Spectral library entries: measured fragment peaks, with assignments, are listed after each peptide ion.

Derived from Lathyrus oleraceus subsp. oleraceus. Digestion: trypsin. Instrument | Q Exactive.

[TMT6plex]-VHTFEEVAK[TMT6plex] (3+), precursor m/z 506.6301
110.072 201 immonium H
120.081 489 immonium F
173.149 37
175.119 18
183.113 37
186.153 35
188.159 19
193.108 18
201.123 36
221.128 135 int(TF-CO)
230.170 504 whole tag
231.098 17 int(EE-CO)
239.114 27 int(HT)
241.082 37 int(EE-H2O)
247.196 16
248.165 16
248.181 17
249.123 95 int(TF)
253.247 649
255.252 452
257.260 303
259.093 36 int(EE)
259.268 251
277.118 66 int(FE)
301.243 238 a1
328.235 15
329.238 498 b1
340.176 17
351.311 20
359.249 15 y1-NH3
376.275 420 y1
400.218 19
406.161 25 int(FEE)
422.307 15
438.303 419 a2
446.309 23
447.313 766 y2
465.295 20
466.297 999 b2
484.308 18
521.339 367
523.319 262
523.355 16
539.351 165 a3
546.381 234 y3
549.334 624 b3-H2O
567.345 613 b3
583.384 15
642.393 85
657.414 57 y4-H2O
668.407 429
670.386 29
675.424 145 y4
686.417 157 a4
696.404 105 b4-H2O
714.414 131 b4
786.459 30 y5-H2O
797.451 35
804.467 89 y5
815.461 77 a5
825.443 111 b5-H2O
843.455 206 b5
954.487 42 b6-H2O
972.498 87 b6
Match probability: 99%

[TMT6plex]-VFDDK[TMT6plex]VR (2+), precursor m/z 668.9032
155.126 22
159.133 24
173.150 43
175.119 163 y1
175.156 26
186.153 43
188.159 69
230.170 769 whole tag
253.248 999
255.257 869
257.263 813
259.265 763
301.244 182 a1
311.238 29
315.263 53
316.224 33
329.238 168 b1
344.213 68
351.311 73
373.740 32 y4(2+)
376.275 57
448.312 28 a2
457.297 58
457.333 70
473.292 27
475.344 25
476.306 24 b2
567.850 41
571.412 45
590.853 31
591.331 177 b3
614.419 80 y3-NH3
631.444 249 y3
634.376 32
659.891 20 prec-H2O(2+)
686.438 40
706.360 190 b4
723.389 25
729.447 65 y4-NH3
735.386 37
746.471 234 y4
844.468 23 y5-NH3
905.497 21
907.489 30
909.503 39
948.534 28
990.549 22 y6-H2O
991.541 45 y6-NH3
1005.564 22
1007.576 37
1008.564 140 y6
1063.616 31 b5
1107.637 46
1119.648 60
1121.655 23
1161.641 142
1164.660 152
1178.672 115
1179.672 302
1181.682 319
1226.798 22
1276.769 136
1319.770 215
1336.798 651 prec
Match probability: 99%

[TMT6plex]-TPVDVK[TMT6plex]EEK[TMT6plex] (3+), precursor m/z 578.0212
110.072 28
159.133 21
169.133 53
173.150 70
175.119 31
175.157 50
186.153 31
188.160 59
230.170 749 whole tag
253.248 742
255.259 999
257.262 963
259.197 26
259.268 939
287.192 95
303.223 214 a1
309.243 22
312.155 92 int(PVD)
315.260 39
331.218 270 b1
351.311 80
376.275 146 y1
442.323 21
457.333 37
505.318 99 y2
527.339 29 b3
598.340 38
634.360 117 y3
642.366 219 b4
768.483 38 int(PVDVK[TMT6plex])
787.463 43
834.491 48
837.495 24
897.526 31 int(PVDVK[TMT6plex]E)
932.559 32
933.564 106
936.567 50
991.612 70 y4
1026.565 30
1048.582 41
1090.687 333 y5
1172.668 22
1205.718 104 y6
1226.682 27
1243.711 65
1244.709 164
1246.719 49
1304.782 40 y7
1344.747 25
1401.835 413 y8
1415.788 39
1417.796 67
1422.805 28
1423.808 32
1458.853 30
1502.885 54
1526.874 40
1556.893 64
1559.889 33
1574.919 282
1576.924 91
1688.018 59
1730.039 45
1732.046 364 prec
Match probability: 99%